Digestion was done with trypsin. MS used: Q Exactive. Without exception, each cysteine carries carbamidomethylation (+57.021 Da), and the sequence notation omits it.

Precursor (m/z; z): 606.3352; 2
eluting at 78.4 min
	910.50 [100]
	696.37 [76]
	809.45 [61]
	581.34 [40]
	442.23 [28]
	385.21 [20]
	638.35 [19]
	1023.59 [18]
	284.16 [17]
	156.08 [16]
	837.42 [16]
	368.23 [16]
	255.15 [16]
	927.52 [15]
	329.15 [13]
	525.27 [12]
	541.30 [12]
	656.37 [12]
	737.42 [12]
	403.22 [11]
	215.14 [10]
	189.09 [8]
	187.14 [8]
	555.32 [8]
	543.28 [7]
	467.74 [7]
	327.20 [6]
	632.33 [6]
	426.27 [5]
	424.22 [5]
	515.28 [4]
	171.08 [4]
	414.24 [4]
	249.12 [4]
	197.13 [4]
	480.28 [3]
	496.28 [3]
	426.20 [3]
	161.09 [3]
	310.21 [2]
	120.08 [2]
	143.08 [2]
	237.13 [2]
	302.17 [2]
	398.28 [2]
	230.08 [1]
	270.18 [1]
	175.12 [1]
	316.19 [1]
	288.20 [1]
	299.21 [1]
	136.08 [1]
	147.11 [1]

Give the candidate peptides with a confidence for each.
STITLDGGVLVH, probability 99%

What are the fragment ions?
- y1, 156.08
- y2, 255.15
- y3, 368.23
- y6, 581.34
- y7, 696.37
- y8, 809.45
- y9, 910.50
- y10, 1023.59
- b2, 189.09
- b3, 302.17
- b4, 403.22
- y2-H2O, 237.13
- b2-H2O, 171.08
- b3-H2O, 284.16
- b4-H2O, 385.21
- a2, 161.09
- int(TI-CO), 187.14
- int(TI-H2O), 197.13
- int(TI), 215.14
- int(DGG), 230.08
- int(GVL), 270.18
- int(TIT), 316.19
- int(GGVL), 327.20
- int(DGGV), 329.15

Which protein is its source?
Fatty acid-binding protein, adipocyte (FABP4, P15090), residues 83 to 94.

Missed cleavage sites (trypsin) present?
The peptide contains none.